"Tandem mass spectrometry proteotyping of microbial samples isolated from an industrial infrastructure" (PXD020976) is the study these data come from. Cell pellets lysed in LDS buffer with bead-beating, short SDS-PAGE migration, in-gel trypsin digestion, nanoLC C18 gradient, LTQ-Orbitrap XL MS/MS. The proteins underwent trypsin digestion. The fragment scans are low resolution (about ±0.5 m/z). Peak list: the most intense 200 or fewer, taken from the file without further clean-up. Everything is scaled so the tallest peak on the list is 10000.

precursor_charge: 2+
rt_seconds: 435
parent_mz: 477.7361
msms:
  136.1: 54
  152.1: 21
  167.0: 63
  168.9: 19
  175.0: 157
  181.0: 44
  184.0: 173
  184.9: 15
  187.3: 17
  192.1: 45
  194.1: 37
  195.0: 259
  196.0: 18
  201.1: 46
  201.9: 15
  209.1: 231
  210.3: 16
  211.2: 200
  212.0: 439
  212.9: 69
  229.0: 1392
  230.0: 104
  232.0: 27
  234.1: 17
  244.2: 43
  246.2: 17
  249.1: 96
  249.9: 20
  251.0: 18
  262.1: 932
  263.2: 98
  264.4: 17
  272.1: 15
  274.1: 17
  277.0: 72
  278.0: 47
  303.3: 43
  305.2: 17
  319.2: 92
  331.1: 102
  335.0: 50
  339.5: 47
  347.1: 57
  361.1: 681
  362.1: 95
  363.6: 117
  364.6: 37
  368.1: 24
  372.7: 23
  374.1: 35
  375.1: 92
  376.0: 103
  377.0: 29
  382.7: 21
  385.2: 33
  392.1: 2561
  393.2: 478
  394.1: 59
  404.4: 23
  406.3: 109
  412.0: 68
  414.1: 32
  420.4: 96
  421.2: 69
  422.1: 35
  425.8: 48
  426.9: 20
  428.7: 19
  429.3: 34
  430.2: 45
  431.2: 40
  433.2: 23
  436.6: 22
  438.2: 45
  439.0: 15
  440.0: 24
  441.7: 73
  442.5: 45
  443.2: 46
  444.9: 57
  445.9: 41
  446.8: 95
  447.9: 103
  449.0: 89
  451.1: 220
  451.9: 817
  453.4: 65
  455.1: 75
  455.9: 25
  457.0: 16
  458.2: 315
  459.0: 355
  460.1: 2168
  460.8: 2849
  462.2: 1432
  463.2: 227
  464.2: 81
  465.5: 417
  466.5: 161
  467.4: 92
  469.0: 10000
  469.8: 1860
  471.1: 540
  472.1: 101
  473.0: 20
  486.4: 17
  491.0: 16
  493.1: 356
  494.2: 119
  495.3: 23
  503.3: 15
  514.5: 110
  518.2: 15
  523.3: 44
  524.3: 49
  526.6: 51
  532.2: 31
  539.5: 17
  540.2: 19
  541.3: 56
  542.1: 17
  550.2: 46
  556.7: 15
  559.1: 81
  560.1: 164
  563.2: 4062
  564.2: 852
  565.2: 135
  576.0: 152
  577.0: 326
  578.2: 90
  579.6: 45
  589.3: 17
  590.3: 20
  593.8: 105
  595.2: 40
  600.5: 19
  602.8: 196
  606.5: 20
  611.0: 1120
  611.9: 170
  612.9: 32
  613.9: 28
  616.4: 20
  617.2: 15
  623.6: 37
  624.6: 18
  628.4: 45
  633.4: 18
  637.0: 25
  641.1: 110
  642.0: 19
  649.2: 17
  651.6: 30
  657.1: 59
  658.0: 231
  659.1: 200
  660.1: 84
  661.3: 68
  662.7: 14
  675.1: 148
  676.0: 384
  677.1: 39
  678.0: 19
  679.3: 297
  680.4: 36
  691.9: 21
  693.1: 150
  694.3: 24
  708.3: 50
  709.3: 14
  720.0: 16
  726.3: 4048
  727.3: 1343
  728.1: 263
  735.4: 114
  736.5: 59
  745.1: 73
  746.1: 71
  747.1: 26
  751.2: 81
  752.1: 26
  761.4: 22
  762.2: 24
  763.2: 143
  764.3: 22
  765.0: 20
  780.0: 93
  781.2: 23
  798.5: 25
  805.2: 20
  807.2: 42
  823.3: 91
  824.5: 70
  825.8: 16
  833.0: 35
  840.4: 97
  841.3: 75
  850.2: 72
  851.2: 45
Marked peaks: 262.1 y2, 361.1 y3, 462.2 y4, 563.2 y5, 726.3 y6, 229.0 b2, 392.1 b3, 493.1 b4, 212.0 b2-NH3, 469.0 prec-H2O++, 362.1 y3 M+1, 393.2 b3 M+1, 463.2 y4 M+1, 494.2 b4 M+1, 564.2 y5 M+1, 727.3 y6 M+1
Sequence: NNYTTVSR
P(correct): 0.99
Also possible: -
Modifications: none
Molecular formula: C39H63N13O15
Calculated monoisotopic mass: 953.4567 Da
Error: +1.0 ppm
Matched intensity: 57%
Stretches of unproven order: S7-R8